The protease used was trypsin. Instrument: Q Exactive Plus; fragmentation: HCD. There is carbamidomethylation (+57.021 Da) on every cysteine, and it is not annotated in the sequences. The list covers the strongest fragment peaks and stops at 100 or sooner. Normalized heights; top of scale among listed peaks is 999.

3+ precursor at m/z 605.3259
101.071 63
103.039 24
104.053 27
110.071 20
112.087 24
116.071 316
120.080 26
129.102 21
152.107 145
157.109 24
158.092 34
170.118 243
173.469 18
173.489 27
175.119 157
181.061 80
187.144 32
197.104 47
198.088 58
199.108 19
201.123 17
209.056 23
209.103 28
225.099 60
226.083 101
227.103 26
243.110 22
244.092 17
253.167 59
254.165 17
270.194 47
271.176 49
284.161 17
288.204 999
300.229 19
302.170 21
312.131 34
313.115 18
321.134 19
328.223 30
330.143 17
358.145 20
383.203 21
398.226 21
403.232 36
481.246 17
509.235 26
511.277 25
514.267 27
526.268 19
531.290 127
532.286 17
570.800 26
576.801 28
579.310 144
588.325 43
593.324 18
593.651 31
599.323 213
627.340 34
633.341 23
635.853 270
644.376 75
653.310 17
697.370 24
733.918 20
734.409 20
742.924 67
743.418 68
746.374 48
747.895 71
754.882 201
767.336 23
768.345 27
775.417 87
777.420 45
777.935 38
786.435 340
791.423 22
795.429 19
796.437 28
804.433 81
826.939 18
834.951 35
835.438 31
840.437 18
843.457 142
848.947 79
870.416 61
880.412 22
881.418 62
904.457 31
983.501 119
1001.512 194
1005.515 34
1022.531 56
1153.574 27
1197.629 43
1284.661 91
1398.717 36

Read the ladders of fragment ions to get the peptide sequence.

Taking the precursor at m/z 605.3259 with its charge of 3+, we get a neutral mass of 1812.956 Da.

y series (read from the C-terminus; start 19.018, water plus a proton):
y1 175.119: +156.101 = R
y2 288.204: +113.085 = L/I
y3 403.232: +115.028 = D
y4 531.290: +128.058 = Q
y5 644.376: +113.086 = L/I
y6 775.417: +131.041 = M
y7 904.457: +129.040 = E
y8 1001.512: +97.055 = P
Last y ion to MH+: 812.45 = an unassigned stretch

Beginning at a proton (1.007), read the b ions from the N-terminus:
b2 243.110: +242.103 = a mass that would fit N + Q
b3 330.143: +87.033 = S

b 330.143 plus y 1001.512 differs from the neutral mass plus two protons by 483.32 = an unassigned stretch

Reading, N- to C-terminus: <gap 242.103>S<gap 483.32>PEMLQDLR (unresolved stretches are given as masses). Leu and Ile weigh the same, so both are written L.

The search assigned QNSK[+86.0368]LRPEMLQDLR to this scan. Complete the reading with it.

242.103 Da is QN, whose residues add up to 242.102.
483.32 Da is K[+86.0368]LR, whose residues add up to 483.317.
Whole peptide: calculated 1812.952 Da, measured 1812.956.

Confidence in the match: 90%
Interpreted peaks:
288.20,y2
786.44,y12^2
635.85,y10^2
599.32,parent-H2O^3
754.88,b12-H2O^2
1001.51,y8
175.12,y1
579.31,y9^2
843.46,y13^2
531.29,y4
983.50,y8-H2O
226.08,b2-NH3
775.42,y6
644.38,y5
742.92,y11^2
101.07,a1
225.10,b2-H2O
1022.53,b8-NH3
271.18,y2-NH3
270.19,y2-H2O
403.23,y3
834.95,y13-NH3^2
158.09,y1-NH3
312.13,b3-H2O
904.46,y7
328.22,int. K[+86.0368]L
796.44,b6-NH3
576.80,b9-H2O^2
514.27,y4-NH3
1153.57,b9-NH3
104.05,imm. M
227.10,int. PE
570.80,y9-NH3^2
511.28,b8-H2O^2
697.37,b11-H2O^2
112.09,imm. R-NH3
157.11,y1-H2O
633.34,b10-H2O^2
243.11,b2
398.23,b6-H2O^2
302.17,int. SK[+86.0368]
383.20,int. RPE
734.41,y11-NH3^2
733.92,y11-H2O^2
358.15,int. PEM
199.11,int. PE-CO
526.27,b4-H2O
300.23,int. K[+86.0368]L-CO
313.12,b3-NH3
284.16,int. SK[+86.0368]-H2O
244.09,int. QD
330.14,b3